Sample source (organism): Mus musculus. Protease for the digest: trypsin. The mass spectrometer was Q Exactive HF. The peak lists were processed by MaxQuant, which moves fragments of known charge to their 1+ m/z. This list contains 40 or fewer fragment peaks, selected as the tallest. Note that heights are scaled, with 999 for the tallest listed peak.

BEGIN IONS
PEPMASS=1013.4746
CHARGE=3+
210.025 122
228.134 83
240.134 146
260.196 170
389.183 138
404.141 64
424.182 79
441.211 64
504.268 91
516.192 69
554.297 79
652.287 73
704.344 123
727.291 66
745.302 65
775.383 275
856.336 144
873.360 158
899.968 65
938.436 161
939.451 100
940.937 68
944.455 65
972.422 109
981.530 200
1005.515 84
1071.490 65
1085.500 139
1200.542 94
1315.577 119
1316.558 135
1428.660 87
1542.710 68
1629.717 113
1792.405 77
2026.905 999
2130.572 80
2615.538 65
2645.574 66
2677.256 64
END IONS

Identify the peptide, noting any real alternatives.
VQDDDATQVVVPAASNLDDFYAAEEDIK
Match confidence: confident, 99%

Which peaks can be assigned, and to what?
228.134 (b2), 240.134 (PAA internal), 260.196 (y2), 441.211 (PAASN internal), 504.268 (y4), 554.297 (PAASNL internal), 704.344 (y6), 727.291 (b7-H2O), 745.302 (b7), 775.383 (y7), 856.336 (b8-NH3), 873.360 (b8), 938.436 (y8), 972.422 (b9), 1071.490 (b10), 1085.500 (y9), 1200.542 (y10), 1315.577 (y11), 1428.660 (y12), 1542.710 (y13), 1629.717 (y14)

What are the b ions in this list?
b2, b7, b8, b9 and b10.